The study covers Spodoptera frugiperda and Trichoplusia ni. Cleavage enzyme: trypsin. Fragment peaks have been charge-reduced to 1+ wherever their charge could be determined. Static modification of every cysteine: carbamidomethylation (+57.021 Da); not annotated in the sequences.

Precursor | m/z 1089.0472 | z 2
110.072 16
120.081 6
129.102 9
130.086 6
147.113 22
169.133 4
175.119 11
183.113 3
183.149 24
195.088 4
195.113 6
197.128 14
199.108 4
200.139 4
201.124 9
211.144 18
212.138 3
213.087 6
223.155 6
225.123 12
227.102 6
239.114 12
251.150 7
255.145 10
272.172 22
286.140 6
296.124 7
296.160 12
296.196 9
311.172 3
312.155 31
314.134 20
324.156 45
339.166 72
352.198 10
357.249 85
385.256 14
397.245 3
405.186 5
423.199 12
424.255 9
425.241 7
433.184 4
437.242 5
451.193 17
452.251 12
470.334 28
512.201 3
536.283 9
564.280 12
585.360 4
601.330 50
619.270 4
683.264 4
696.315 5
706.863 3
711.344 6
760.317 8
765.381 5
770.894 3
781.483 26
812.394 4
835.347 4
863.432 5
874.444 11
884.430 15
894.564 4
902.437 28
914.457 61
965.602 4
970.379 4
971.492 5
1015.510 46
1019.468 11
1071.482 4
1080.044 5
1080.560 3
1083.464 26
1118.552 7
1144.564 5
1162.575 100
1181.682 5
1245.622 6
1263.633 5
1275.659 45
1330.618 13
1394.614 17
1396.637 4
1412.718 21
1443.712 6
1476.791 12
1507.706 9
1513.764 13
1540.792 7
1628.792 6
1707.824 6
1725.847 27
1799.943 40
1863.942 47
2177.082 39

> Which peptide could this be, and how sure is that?
[Gln->pyro-Glu]-QINLPDTHIFTPTDSEIPR
Reliability: 0.99

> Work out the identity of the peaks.
110.07 is imm H; 120.08 is imm F; 175.12 is y1; 183.15 is LP-CO internal; 197.13 is a2; 199.11 is TP internal; 211.14 is LP internal; 213.09 is PD internal; 223.16 is HI-CO internal; 225.12 is b2; 239.11 is TH internal; 251.15 is HI internal; 255.15 is y2-NH3; 272.17 is y2; 296.12 is PDT-H2O internal; 311.17 is a3; 314.13 is PDT internal; 339.17 is b3; 352.20 is THI internal; 385.26 is y3; 424.26 is a4; 451.19 is PDTH internal; 452.25 is b4; 564.28 is PDTHI internal; 601.33 is y5; 706.86 is y12^2; 711.34 is PDTHIF internal; 765.38 is b7; 863.43 is y15^2; 874.44 is a8; 884.43 is b8-H2O; 902.44 is b8; 914.46 is y8; 1080.04 is precursor-H2O^2; 1245.62 is b11-H2O; 1263.63 is b11; 1275.66 is y11; 1412.72 is y12; 1513.76 is y13; 1628.79 is y14; 1707.82 is y15-H2O; 1725.85 is y15; 2177.08 is precursor